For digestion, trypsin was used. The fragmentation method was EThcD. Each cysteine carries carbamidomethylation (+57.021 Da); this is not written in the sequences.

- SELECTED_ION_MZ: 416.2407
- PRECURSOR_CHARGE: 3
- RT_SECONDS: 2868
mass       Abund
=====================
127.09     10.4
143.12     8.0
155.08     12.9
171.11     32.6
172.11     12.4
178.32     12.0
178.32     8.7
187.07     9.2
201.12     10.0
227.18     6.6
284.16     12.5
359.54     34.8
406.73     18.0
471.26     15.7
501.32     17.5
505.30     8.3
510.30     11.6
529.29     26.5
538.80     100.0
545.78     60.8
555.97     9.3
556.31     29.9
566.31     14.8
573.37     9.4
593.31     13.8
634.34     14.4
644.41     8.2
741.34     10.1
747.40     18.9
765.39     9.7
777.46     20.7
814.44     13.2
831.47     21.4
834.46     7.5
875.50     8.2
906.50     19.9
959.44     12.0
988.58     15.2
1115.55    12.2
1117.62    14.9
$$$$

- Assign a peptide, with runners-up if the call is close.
  1. VAPGEYLKIEK: 99%

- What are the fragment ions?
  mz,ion
538.80,y_9^2
359.54,y_9^3
501.32,z_4
777.46,z_6
906.50,z_7
566.31,z_10^2
171.11,b_2
471.26,c_5
747.40,c_7
875.50,c_8
988.58,c_9
1117.62,c_10
143.12,a_2
127.09,PG-28 internal
155.08,PG internal
187.07,GE internal